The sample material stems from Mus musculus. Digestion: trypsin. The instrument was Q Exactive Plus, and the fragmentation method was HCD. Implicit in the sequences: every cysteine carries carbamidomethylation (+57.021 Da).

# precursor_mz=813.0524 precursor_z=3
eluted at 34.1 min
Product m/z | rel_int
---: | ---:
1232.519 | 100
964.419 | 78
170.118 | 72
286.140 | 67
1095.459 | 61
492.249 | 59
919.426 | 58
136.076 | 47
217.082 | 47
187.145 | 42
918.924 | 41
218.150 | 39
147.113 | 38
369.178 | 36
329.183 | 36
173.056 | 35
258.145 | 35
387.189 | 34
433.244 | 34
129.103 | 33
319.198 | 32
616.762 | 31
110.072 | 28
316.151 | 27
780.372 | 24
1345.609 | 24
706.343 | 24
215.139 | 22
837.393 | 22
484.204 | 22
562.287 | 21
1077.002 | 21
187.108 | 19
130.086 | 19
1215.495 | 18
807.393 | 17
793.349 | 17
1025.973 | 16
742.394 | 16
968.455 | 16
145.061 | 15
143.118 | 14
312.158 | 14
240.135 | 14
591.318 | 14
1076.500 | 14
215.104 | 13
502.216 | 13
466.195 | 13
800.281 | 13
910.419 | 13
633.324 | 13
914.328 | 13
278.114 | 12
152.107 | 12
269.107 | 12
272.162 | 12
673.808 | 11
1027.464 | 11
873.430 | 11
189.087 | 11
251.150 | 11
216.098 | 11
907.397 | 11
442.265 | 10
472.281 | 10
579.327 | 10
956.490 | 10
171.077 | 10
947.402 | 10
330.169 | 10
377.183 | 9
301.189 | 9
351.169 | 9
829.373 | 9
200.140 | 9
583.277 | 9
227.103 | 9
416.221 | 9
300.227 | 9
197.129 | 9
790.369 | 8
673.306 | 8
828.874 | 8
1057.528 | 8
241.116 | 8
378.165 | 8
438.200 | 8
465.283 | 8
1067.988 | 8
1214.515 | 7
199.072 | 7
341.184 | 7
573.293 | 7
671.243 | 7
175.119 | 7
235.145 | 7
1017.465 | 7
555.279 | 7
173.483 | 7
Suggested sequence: DGLTDVYNK[hydroxyisobutyryl]IHMGNCAENTAK, 0.90
Molecular formula: C101H161N29O37S2 | Mass error: +12.5 ppm | Intensity explained: 81% | Protein's organism: Mus musculus | Residues whose order the peaks leave open: D1-G2
Fragment ions: y1 at 147.113, y2 at 218.150, y3 at 319.198, y4 at 433.244, y5 at 562.287, y6 at 633.324, y7 at 793.349, y8 at 907.397, y9 at 964.419, y10 at 1095.459, y11 at 1232.519, y11 2+ at 616.762, y12 at 1345.609, y12 2+ at 673.306, y13 2+ at 780.372, y14 2+ at 837.393, y15 2+ at 918.924, y16 2+ at 968.455, y17 2+ at 1025.973, y18 2+ at 1076.500, b2 at 173.056, b3 at 286.140, b4 at 387.189, b5 at 502.216, y1-H2O at 129.103, y1-NH3 at 130.086, y2-H2O at 200.140, y3-H2O at 301.189, y11-H2O at 1214.515, y11-NH3 at 1215.495, y14-NH3 2+ at 828.874, y15-NH3 2+ at 910.419, y17-NH3 2+ at 1017.465, y18-NH3 2+ at 1067.988, b4-H2O at 369.178, b5-H2O at 484.204, b6-H2O at 583.277, a2 at 145.061, a3 at 258.145, int(DV-CO) at 187.108, int(LT-CO) at 187.145, int(TD-CO) at 189.087, int(LT-H2O) at 197.129, int(TD-H2O) at 199.072, int(DV) at 215.104, int(LT) at 215.139, int(NT) at 216.098, int(TD) at 217.082, int(IH) at 251.150, int(HM) at 269.107, int(GLT) at 272.162, int(YN) at 278.114, int(LTD-H2O) at 312.158, int(TDV) at 316.151, int(NK[hydroxyisobutyryl]) at 329.183, int(LTD) at 330.169, int(VYN) at 377.183, int(DVY) at 378.165, int(NK[hydroxyisobutyryl]I) at 442.265, int(K[hydroxyisobutyryl]IH) at 465.283, int(YNK[hydroxyisobutyryl]) at 492.249, int(NK[hydroxyisobutyryl]IH) at 579.327, int(VYNK[hydroxyisobutyryl]) at 591.318, immonium H at 110.072, immonium Y at 136.076, y12 2+ 13C at 673.808, y14-NH3 2+ 13C at 829.373, y15 2+ 13C at 919.426, y18 2+ 13C at 1077.002